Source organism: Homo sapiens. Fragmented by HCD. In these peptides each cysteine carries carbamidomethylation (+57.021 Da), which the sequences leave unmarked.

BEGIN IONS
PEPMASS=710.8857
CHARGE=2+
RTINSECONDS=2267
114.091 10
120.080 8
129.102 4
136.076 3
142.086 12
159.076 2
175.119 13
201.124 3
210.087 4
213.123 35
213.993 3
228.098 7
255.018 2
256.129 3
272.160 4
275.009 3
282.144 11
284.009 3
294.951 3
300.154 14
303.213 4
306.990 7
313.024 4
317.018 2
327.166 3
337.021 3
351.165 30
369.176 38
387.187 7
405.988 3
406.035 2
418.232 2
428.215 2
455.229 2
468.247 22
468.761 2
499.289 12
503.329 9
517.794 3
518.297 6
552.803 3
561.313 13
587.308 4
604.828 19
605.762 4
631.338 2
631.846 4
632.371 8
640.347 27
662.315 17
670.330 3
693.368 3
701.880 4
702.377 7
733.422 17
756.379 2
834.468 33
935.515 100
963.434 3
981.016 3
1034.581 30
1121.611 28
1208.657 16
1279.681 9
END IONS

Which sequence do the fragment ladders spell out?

The neutral mass of the precursor (m/z 710.8857, 2+) is 1419.757 Da.

From a start of water plus a proton (19.018), the y ions read from the C-terminal end:
y1 175.119: +156.101 = R
y2 303.213: +128.094 = K
y4 503.329: +200.116 = perhaps L/I + S, or T + V (order unknown)
y5 632.371: +129.042 = E
y6 733.422: +101.051 = T
y7 834.468: +101.046 = T
y8 935.515: +101.047 = T
y9 1034.581: +99.066 = V
y10 1121.611: +87.030 = S
y11 1208.657: +87.046 = S
y12 1279.681: +71.024 = A
Mass difference, last y ion to MH+: 141.08 = V with the terminal +42.01

The b ladder begins at 1.007 (a proton) and is read from the N-terminus:
b1 142.086: +141.079 = V with the terminal +42.01
b2 213.123: +71.037 = A
b3 300.154: +87.031 = S
b4 387.187: +87.033 = S
b6 587.308: +200.121 = perhaps L/I + S, or T + V (order unknown)

Sequence with mass gaps: (ac)-VASSVTTTE[200.116 Da]KR.

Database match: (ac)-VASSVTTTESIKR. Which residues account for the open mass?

200.116 = SI (calculated 200.116)
The whole peptide comes to 1419.757 Da, against 1419.757 measured.

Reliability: very strong
Annotation:
175.119	y1
303.213	y2
503.329	y4
632.371	y5
733.422	y6
834.468	y7
935.515	y8
1034.581	y9
517.794	y9 2+
1121.611	y10
561.313	y10 2+
1208.657	y11
604.828	y11 2+
1279.681	y12
640.347	y12 2+
142.086	b1
213.123	b2
300.154	b3
387.187	b4
587.308	b6
552.803	y10-NH3 2+
631.338	y12-H2O 2+
282.144	b3-H2O
369.176	b4-H2O
468.247	b5-H2O
114.091	a1
272.160	a3
701.880	precursor-H2O 2+
702.377	precursor-NH3 2+
159.076	int. AS
201.124	int. VT